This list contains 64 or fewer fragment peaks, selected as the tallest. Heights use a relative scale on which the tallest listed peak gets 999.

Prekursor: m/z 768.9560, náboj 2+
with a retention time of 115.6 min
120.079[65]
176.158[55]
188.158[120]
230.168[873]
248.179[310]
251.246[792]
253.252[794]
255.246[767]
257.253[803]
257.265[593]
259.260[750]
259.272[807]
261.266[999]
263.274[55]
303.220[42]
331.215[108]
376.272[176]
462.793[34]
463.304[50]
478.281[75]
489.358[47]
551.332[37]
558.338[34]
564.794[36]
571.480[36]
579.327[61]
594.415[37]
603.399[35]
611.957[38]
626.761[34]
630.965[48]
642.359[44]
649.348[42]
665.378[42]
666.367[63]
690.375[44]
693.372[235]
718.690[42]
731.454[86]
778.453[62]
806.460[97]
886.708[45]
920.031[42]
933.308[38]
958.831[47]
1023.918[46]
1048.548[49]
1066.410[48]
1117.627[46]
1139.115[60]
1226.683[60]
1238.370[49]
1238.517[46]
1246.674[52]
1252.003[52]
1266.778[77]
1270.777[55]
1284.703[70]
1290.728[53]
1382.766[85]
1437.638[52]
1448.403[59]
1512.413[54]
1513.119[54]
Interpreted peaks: y(1) +K(+229.16) = 376.272 | y(2) +L = 489.358 | y(3) +N = 603.399 | y(4) +Q = 731.454 | b(1) +(+229.16)-T = 331.215 | b(2) +F = 478.281 | b(3) +T = 579.327 | b(4) +N = 693.372 | b(5) +I = 806.460 | b(7) +QN = 1048.548 | a(1) = 303.220 | a(3) = 551.332 | a(4) = 665.378 | a(5) = 778.453 | F immonium = 120.079 | tag ion = 230.168
Rank 1: (+229.16)-TFTNIQNLK(+229.16) (confidence 90%)
PTMs: a TMT 6/10/11-plex tag on the N-terminus and a TMT 6/10/11-plex tag on K9; Chemical formula: C64[13C]8H119N15[15N]2O19; Calculated mass: 1535.9077 Da; Intensity explained: 20%; Bond coverage: 8 of 8; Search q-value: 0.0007; Measured neutral mass: 1535.897 Da; Order not shown by the fragments: none

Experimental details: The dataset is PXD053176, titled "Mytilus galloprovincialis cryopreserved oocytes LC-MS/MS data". The sample is from Mytilus galloprovincialis. Sample details: material: oocytes; multiplexed conditions: seawater control, DMSO 1.5 M, ethylene glycol 1.5 M, each cryoprotectant with flash freezing or monitored slow freezing; fraction: 7. Proteolysis: trypsin. Instrument | LTQ Orbitrap Elite.